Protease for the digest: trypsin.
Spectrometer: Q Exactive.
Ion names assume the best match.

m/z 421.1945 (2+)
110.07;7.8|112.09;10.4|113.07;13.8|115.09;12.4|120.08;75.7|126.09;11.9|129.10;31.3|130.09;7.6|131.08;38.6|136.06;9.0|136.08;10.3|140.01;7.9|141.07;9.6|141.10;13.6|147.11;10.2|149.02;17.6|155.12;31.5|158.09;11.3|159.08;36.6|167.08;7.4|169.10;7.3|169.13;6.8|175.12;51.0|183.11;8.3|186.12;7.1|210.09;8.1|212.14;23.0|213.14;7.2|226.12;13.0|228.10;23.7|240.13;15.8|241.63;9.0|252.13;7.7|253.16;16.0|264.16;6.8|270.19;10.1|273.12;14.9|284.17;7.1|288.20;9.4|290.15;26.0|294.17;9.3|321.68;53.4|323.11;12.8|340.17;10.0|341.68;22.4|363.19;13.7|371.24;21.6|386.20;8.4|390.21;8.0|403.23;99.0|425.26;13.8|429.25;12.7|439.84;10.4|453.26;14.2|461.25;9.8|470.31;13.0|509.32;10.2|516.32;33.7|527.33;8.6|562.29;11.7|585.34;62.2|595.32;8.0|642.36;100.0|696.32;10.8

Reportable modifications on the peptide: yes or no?
Yes, as follows: phosphorylation on S3.

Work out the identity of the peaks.
y2 +RD = 290.15, y3 +L = 403.23, y4 +L = 516.32, b2 +TG = 159.08, y2-NH3 = 273.12, y3-NH3 = 386.20, y5-H3PO4 = 585.34, y6-H3PO4 = 642.36, y6-H3PO4++ = 321.68, b2-H2O = 141.07, b3-H3PO4 = 228.10, a2 = 131.08, internal LR = 270.19, imm(R-NH3) = 112.09

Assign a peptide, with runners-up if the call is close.
#1 TGS[+79.9663]LLRD - 99%

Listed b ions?
b2.

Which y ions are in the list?
y2, y3 and y4.

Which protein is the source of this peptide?
Dim2-associated protein 1 (dap-1, V5IMT0), residues 1746 to 1752.

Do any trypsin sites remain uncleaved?
1: after R6.